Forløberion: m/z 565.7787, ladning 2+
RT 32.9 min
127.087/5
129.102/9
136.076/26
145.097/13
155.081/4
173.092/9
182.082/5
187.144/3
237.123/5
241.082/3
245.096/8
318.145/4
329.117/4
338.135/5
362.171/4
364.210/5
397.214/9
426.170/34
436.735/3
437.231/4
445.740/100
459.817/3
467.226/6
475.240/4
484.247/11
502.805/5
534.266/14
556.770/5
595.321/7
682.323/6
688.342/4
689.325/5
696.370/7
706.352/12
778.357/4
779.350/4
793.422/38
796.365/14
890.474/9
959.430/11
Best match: (pyro)-QEPPTKREY
Certainty: 99%
Other contenders: -
PTMs: cyclisation to pyroglutamate on the N-terminus; Chemical formula: C50H75N13O17; Calculated mass: 1129.5404 Da; Precursor error: +2.2 ppm; Explained intensity: 53%; Cleavages seen: 6 of 8; Protein's organism: Homo sapiens; Measured neutral mass: 1129.543 Da; Stretches of unproven order: Q1-E2, R7-E8
Peak annotations: 136.076 (imm. Y), 182.082 (y1), 241.082 (b2), 338.135 (b3), 397.214 (y6²⁺), 436.735 (y7-H2O²⁺), 437.231 (y7-NH3²⁺), 445.740 (y7²⁺), 467.226 (y3), 475.240 (b8²⁺), 556.770 (precursor-H2O²⁺), 595.321 (y4), 696.370 (y5), 793.422 (y6), 890.474 (y7)
Likely interfering peptide: ATYNKQPM(ox)Y (2+), giving 173.092 (b2), 329.117 (y2), 426.170 (y3), 682.323 (y5), 706.352 (b6), 796.365 (y6), 959.430 (y7)

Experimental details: Taxonomy: Homo sapiens. Sample conditions: extract: HLA-I bound peptides (immunoprecipitation). Take into account that no protease digestion was applied to these peptides. The spectra come from Orbitrap Fusion Lumos, and fragmentation was by HCD.